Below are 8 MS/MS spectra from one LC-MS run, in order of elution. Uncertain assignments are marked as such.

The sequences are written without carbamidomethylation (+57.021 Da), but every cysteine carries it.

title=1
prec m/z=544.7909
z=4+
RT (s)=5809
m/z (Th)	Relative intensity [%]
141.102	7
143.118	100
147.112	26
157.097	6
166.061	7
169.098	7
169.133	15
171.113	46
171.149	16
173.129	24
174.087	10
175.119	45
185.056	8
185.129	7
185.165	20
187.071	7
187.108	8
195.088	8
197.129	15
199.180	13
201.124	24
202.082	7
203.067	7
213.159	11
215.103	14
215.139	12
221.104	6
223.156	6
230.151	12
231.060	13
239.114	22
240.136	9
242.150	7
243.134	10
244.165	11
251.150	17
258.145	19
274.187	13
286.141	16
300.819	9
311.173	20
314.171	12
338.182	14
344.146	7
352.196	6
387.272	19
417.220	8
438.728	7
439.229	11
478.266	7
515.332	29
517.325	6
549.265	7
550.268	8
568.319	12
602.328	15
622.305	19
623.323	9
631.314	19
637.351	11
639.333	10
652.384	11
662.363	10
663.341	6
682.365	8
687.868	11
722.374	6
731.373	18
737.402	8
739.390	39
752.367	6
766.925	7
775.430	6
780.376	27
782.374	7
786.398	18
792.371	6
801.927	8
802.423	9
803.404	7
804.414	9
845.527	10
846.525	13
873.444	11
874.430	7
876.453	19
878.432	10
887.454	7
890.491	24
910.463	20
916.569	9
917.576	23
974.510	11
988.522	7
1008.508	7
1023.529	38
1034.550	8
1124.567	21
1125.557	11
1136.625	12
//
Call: TKDDLEVTHLIEEHQLVR at M+1
Chance of being right: 0.90
Molecular formula: C94H155N27O32
Theoretical neutral mass: 2174.1331 Da
Matched intensity: 15%
Protein's organism: Rattus norvegicus
What each peak is: {"y1": 175.119, "y4": 515.332, "y7": 910.463, "y3": 387.272, "y2": 274.187, "y9": 1136.625, "b2": 230.151, "y11++": 687.868, "y5": 652.384, "y10++": 637.351, "y13++ isotope": 802.423, "y13++": 801.927, "y12++": 737.402}

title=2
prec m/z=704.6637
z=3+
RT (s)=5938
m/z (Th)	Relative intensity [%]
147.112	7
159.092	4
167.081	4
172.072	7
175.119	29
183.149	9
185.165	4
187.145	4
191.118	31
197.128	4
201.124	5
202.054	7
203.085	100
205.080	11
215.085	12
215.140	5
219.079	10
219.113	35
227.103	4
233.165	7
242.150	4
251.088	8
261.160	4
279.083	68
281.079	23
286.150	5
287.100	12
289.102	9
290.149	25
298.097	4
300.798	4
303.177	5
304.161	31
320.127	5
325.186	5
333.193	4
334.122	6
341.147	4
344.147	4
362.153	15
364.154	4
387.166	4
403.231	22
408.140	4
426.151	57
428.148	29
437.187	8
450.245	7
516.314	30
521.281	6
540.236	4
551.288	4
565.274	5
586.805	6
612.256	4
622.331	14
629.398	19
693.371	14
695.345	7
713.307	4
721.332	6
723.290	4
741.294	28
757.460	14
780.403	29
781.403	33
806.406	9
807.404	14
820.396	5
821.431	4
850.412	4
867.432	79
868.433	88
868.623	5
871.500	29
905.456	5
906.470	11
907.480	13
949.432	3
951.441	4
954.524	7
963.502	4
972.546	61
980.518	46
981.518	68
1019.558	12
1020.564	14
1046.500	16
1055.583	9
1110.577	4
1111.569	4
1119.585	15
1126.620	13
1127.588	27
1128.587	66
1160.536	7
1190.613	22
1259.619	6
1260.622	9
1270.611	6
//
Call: HCVSAGEPINPEVMEQWK at M+1
Chance of being right: 0.80
What each peak is: {"b7": 741.294, "y8": 1046.500, "b7-H2O++": 362.153, "y9": 1160.536, "y1": 147.112, "y5": 721.332, "y6": 820.396, "b2": 298.097, "b7-H2O": 723.290, "b6": 612.256, "b9": 951.441, "imm(W)": 159.092, "a7": 713.307, "y2": 333.193, "y7": 949.432}

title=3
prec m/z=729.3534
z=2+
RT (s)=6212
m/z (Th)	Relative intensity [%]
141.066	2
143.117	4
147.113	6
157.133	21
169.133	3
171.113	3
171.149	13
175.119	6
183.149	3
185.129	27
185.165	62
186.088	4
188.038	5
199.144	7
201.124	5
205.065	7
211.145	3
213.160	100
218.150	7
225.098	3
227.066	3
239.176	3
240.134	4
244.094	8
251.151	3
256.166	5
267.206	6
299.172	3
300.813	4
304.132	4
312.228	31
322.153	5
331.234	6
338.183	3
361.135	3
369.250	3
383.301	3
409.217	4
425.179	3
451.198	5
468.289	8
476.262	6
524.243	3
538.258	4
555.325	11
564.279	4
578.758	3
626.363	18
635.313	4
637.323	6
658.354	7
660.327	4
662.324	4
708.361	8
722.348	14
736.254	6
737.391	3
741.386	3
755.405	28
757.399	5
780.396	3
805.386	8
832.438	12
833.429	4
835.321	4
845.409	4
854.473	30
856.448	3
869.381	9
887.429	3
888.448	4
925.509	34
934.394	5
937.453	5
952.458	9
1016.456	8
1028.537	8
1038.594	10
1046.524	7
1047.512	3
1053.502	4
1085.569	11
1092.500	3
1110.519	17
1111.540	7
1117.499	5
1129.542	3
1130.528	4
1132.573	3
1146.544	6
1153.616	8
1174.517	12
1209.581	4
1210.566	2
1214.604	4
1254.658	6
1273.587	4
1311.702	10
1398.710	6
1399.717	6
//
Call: DQEGPVGLADFGPR
Chance of being right: 0.70
What each peak is: {"y8": 832.438, "y11": 1085.569, "y10": 1028.537, "b2": 244.094, "y1": 175.119, "y4": 476.262, "y7-H2O": 757.399, "y6": 662.324, "y12": 1214.604, "b2-NH3": 227.066}

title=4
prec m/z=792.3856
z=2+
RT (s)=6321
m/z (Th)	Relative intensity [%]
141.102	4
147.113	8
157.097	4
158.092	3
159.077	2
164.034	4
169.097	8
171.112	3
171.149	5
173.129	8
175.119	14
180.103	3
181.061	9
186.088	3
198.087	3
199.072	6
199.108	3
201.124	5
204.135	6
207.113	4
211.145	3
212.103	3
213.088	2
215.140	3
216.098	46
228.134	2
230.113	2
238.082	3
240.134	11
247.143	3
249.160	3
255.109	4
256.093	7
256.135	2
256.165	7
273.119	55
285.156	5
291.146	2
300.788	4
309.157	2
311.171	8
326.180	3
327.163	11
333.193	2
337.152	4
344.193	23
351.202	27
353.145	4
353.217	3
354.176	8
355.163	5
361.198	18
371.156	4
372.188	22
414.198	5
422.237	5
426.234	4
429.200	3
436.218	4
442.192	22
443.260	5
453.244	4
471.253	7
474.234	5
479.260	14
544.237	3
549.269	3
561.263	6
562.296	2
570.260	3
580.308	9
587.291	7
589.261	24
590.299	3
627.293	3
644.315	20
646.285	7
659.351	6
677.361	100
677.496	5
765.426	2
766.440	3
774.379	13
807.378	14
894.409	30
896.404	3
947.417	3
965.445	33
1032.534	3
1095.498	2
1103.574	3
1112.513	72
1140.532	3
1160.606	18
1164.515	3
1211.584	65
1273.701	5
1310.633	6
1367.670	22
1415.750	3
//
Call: SQGVVFASYGPEWR at M+1
Chance of being right: 0.99
Molecular formula: C73H103N19O21
Theoretical neutral mass: 1581.7576 Da
Matched intensity: 53%
What each peak is: {"y9": 1112.513, "y10": 1211.584, "b3": 273.119, "b2": 216.098, "y8": 965.445, "y7": 894.409, "a4": 344.193, "b4": 372.188, "y12": 1367.670, "y5": 644.315, "y2": 361.198, "y6": 807.378, "y1": 175.119, "b4-H2O": 354.176, "y4": 587.291, "b5": 471.253, "b3-NH3": 256.093, "int GVV": 256.165, "b2-NH3": 199.072, "a5": 443.260, "b4-NH3": 355.163, "int QGV": 285.156, "b3-H2O": 255.109, "b5-H2O": 453.244, "int GV": 157.097, "b2-H2O": 198.087, "y1-NH3": 158.092, "y5-NH3": 627.293, "int QG": 186.088, "int VF": 247.143, "y4-NH3": 570.260, "y9-NH3": 1095.498, "int AS": 159.077}

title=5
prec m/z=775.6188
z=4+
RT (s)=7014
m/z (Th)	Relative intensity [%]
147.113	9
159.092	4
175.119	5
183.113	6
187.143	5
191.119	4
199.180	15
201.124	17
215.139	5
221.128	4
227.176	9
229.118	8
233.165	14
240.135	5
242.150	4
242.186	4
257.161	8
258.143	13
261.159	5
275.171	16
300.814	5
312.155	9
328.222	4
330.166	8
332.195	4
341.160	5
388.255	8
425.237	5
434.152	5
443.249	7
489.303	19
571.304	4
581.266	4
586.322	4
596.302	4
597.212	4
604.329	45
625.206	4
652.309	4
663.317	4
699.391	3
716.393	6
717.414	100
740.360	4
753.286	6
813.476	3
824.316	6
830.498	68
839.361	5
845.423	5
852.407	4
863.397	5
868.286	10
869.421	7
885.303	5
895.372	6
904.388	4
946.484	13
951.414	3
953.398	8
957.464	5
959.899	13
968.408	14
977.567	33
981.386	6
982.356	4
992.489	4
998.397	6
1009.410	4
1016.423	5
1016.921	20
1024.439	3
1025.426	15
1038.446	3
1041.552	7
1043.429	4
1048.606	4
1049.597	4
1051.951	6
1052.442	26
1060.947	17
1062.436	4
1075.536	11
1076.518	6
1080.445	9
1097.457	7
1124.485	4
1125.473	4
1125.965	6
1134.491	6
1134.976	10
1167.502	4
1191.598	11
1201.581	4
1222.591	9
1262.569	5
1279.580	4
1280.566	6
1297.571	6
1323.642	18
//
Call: QCTDHGADLVSIHNEEENAFILDTLQK at M+2
Chance of being right: 0.98
Molecular formula: C131H205N37O48S
Theoretical neutral mass: 3096.4458 Da
Matched intensity: 73%
Protein's organism: Rattus norvegicus
What each peak is: {"y6": 717.414, "y7": 830.498, "y5": 604.329, "y8": 977.567, "b19-NH3++": 1052.442, "b18-NH3++": 1016.921, "y4": 489.303, "b19++": 1060.947, "int SI": 201.124, "y2": 275.171, "int IL-CO": 199.180, "b18++": 1025.426, "int FI-CO": 233.165, "b17++": 968.408, "b17-NH3++": 959.899, "y2-NH3": 258.143, "y21-NH3++": 1191.598, "b8-NH3": 868.286, "y1": 147.113, "b10-NH3": 1080.445, "int IL": 227.176, "int LDT-H2O": 312.155, "int DL": 229.118, "y2-H2O": 257.161, "int LDT": 330.166, "y3": 388.255, "b10": 1097.457, "int ILDT": 443.249, "int SI-H2O": 183.113, "b20-NH3++": 1125.965, "b9-NH3": 981.386, "b16-NH3++": 895.372, "b20++": 1134.491, "b19-H2O++": 1051.951, "b12-NH3": 1280.566, "b12": 1297.571, "b9": 998.397, "b18-H2O++": 1016.423, "int TL": 215.139, "int TL-CO": 187.143, "b8-H2O++": 434.152, "b8": 885.303, "b15++": 839.361, "int FI": 261.159, "int AFI": 332.195, "int LQ": 242.150, "y9": 1048.606, "b20-H2O++": 1125.473, "y5-H2O": 586.322, "b12-H2O": 1279.580, "b5-NH3": 625.206, "y17-NH3++": 992.489, "y7-NH3": 813.476, "y6-H2O": 699.391}

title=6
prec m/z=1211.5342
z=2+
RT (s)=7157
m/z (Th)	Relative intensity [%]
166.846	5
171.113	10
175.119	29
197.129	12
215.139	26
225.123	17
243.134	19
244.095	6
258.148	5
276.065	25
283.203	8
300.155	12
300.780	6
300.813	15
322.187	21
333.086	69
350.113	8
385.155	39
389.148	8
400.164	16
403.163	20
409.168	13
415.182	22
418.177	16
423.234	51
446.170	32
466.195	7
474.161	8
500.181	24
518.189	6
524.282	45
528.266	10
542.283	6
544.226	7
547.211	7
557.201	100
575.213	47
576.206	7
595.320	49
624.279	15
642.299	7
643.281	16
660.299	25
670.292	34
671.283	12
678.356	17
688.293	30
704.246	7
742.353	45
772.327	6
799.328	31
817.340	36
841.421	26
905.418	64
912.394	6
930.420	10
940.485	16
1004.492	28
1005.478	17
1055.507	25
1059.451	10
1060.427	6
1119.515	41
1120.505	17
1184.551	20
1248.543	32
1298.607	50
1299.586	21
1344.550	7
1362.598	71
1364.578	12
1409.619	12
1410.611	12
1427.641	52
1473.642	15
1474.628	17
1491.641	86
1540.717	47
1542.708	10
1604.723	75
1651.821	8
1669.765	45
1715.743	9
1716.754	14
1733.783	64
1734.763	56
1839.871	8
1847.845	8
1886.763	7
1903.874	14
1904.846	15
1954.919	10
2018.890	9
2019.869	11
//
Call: ELCDGLELENEDVYM[Oxidation]ATTFR at M+1
Chance of being right: 0.99
Molecular formula: C102H157N25O39S2
Theoretical neutral mass: 2420.0512 Da
Matched intensity: 78%
Protein's organism: Rattus norvegicus
What each peak is: {"b5-H2O": 557.201, "y12": 1491.641, "y13": 1604.723, "y11": 1362.598, "int CDG": 333.086, "y14": 1733.783, "y7": 905.418, "y12-CH4SO": 1427.641, "y3": 423.234, "y11-CH4SO": 1298.607, "y5": 595.320, "y13-CH4SO": 1540.717, "b5": 575.213, "y14-CH4SO": 1669.765, "y6": 742.353, "y4": 524.282, "y9": 1119.515, "b3-H2O": 385.155, "b7": 817.340, "b6-H2O": 670.292, "int LCDG": 446.170, "y10": 1248.543, "b7-H2O": 799.328, "b6": 688.293, "y1": 175.119, "y8": 1004.492, "a2": 215.139, "y7-CH4SO": 841.421, "int CD": 276.065, "a6": 660.299, "b4-H2O": 500.181, "int DGLE": 415.182, "y2": 322.187, "y10-CH4SO": 1184.551, "b3": 403.163, "b2": 243.134, "b2-H2O": 225.123, "y12-NH3": 1474.628, "y6-CH4SO": 678.356, "y8-CH4SO": 940.485, "y12-H2O": 1473.642, "y14-NH3": 1716.754, "y16": 1903.874, "int GLE": 300.155, "int GL": 171.113, "b8": 930.420, "y17": 2018.890, "y14-H2O": 1715.743, "int LCD": 389.148, "y16-CH4SO": 1839.871, "b4": 518.189, "int EN": 244.095}

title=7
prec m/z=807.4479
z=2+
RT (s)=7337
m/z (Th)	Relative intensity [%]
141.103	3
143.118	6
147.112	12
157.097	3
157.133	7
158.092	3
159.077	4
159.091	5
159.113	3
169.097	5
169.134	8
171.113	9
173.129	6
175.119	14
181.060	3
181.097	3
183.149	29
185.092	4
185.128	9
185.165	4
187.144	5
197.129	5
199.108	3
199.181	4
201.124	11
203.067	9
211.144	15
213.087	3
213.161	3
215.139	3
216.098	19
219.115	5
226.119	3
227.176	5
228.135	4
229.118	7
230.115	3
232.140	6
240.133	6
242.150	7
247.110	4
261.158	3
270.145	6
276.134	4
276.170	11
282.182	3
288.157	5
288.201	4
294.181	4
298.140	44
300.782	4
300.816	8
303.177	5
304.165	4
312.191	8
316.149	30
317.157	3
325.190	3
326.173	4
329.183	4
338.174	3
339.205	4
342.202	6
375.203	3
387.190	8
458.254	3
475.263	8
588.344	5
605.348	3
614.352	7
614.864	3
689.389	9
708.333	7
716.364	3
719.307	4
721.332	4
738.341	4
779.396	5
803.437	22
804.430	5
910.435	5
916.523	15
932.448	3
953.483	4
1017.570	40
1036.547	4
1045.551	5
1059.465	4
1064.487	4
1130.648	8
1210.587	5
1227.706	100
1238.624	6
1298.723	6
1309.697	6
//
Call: DSLAPITLNTITAAGR
Chance of being right: 0.99
Molecular formula: C69H120N20O24
Theoretical neutral mass: 1612.8784 Da
Matched intensity: 65%
Protein's organism: Rattus norvegicus
What each peak is: {"y12": 1227.706, "b3-H2O": 298.140, "y10": 1017.570, "b3": 316.149, "int PI-CO": 183.149, "y8": 803.437, "int NT": 216.098, "int PI": 211.144, "y9": 916.523, "y1": 175.119, "int SL": 201.124, "int LA": 185.128, "y7": 689.389, "b2": 203.067, "y11": 1130.648, "int PIT": 312.191, "b4": 387.190, "y5": 475.263, "y12++": 614.352, "int LA-CO": 157.133, "y13": 1298.723, "int SL-CO": 173.129, "y2": 232.140, "int IT-H2O": 197.129, "int IT-CO": 187.144, "y6": 588.344, "a3": 288.157, "int AP": 169.097, "y3": 303.177, "int LN": 228.135, "int TLN": 329.183, "int PIT-H2O": 294.181, "y1-NH3": 158.092, "y12-H2O++": 605.348, "int LAP": 282.182, "int IT": 215.139, "int AP-CO": 141.103}

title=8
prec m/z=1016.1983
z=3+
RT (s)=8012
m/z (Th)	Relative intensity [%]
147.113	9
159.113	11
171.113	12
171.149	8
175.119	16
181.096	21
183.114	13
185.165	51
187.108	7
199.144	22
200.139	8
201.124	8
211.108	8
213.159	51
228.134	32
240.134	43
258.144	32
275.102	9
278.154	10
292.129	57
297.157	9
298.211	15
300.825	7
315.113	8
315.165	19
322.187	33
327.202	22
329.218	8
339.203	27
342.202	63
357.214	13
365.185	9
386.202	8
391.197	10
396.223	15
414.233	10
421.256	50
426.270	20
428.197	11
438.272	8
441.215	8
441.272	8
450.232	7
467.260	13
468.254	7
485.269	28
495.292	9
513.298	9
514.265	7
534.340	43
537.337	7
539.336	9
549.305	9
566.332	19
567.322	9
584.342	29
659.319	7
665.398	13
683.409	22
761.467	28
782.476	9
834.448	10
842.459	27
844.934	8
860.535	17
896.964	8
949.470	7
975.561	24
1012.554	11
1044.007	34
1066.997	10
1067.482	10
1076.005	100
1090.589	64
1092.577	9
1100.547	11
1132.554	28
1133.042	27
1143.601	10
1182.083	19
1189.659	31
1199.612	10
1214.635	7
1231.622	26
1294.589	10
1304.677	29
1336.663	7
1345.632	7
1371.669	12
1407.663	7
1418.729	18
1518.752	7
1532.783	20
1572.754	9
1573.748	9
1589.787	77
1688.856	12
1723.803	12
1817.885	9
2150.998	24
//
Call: VASVQVVVIPCGITNTLSEEDREALM[Oxidation]AK at M+1
Chance of being right: 0.99
Molecular formula: C129H221N35O45S2
Theoretical neutral mass: 3044.5522 Da
Matched intensity: 41%
What each peak is: {"y19++": 1076.005, "b3-H2O": 240.134, "y19-CH4SO++": 1044.007, "b3": 258.144, "b6": 584.342, "b5": 485.269, "y20++": 1132.554, "b4-H2O": 339.203, "y22++": 1231.622, "y19": 2150.998, "b7": 683.409, "int VQV": 327.202, "int VQVV": 426.270, "y21++": 1182.083, "b6-H2O": 566.332, "int SVQ": 315.165, "int VVV": 298.211, "b5-H2O": 467.260, "b7-H2O": 665.398, "b4": 357.214, "b2": 171.113, "y15": 1723.803, "int IPCG": 428.197, "y20-CH4SO++": 1100.547, "y11": 1294.589, "y22-CH4SO++": 1199.612, "y7": 834.448, "int SVQV": 414.233, "y19-NH3++": 1067.482, "y19-H2O++": 1066.997, "y3": 365.185, "y1": 147.113, "y5": 549.305, "int SVQ-H2O": 297.157, "b8": 782.476, "y2-NH3": 201.124, "y2-H2O": 200.139, "int ASVQ": 386.202, "int PCG": 315.113, "a4": 329.218, "y8": 949.470, "y24-NH3++": 1336.663, "y12": 1407.663}

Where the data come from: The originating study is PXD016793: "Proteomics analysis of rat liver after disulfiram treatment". The specimen is from Rattus norvegicus. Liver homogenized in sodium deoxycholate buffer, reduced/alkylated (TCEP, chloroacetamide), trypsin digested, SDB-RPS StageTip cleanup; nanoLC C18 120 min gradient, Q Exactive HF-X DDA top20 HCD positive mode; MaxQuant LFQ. The sample: strain: Sprague-Dawley; material: liver; treatment: none (standard diet alone); dose: 0 mg/kg body weight; medium: standard diet; time: 12 weeks. The peptides result from digestion with trypsin. Ions fragmented via HCD.